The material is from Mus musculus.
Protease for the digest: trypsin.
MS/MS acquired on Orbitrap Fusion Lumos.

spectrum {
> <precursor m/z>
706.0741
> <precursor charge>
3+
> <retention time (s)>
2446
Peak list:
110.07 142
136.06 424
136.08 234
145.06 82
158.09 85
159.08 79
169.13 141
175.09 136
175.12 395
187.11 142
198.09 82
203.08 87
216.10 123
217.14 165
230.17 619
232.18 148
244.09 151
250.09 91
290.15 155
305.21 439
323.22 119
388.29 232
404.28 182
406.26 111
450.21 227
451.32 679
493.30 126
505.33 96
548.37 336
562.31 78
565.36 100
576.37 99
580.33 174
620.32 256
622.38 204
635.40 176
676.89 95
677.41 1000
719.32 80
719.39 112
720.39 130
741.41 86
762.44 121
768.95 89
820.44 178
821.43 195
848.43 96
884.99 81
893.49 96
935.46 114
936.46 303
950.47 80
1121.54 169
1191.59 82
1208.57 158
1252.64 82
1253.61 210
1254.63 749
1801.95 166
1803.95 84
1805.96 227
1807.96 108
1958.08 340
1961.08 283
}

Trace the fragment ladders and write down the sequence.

The precursor m/z of 706.0741 at charge 3+ translates to a neutral mass of 2115.200 Da.

The y-ion series, read from the C-terminus, with a start of 19.018 (water plus a proton):
y1 451.32: +432.30 = K(+304.21)
y2 548.37: +97.05 = P
y3 635.40: +87.03 = S
y5 893.49: +258.09 = a gap consistent with E + E
MH+ minus the last y ion: 1222.72 = a gap (residues unknown)

The b ladder begins at 1.007 (a proton) and is read from the N-terminus:
b1 406.26: +405.25 = T with the terminal +304.21
b2 493.30: +87.04 = S
b3 580.33: +87.03 = S

Across the two ladders, b 580.33 to the complement of y 893.49: 643.40 = a gap (residues unknown)

Reading, N- to C-terminus: [+304.2071]-TSS[643.40 Da][258.09 Da]SPK[+304.2071] (unresolved stretches are given as masses).

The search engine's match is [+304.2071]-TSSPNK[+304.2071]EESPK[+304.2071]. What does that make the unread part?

643.40 = PNK[+304.2071] (calculated 643.398)
258.09 = EE (calculated 258.085)
Total: 2115.199 Da calculated, 2115.200 Da from the precursor.

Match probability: 99%
Assignments:
- y1, 451.32
- whole tag, 305.21
- y2, 548.37
- y3, 635.40
- b3, 580.33
- b2, 493.30
- b1, 406.26
- y5, 893.49
- b7(2+), 676.89
- y8(2+), 768.95
- b8(2+), 741.41
- b3-18, 562.31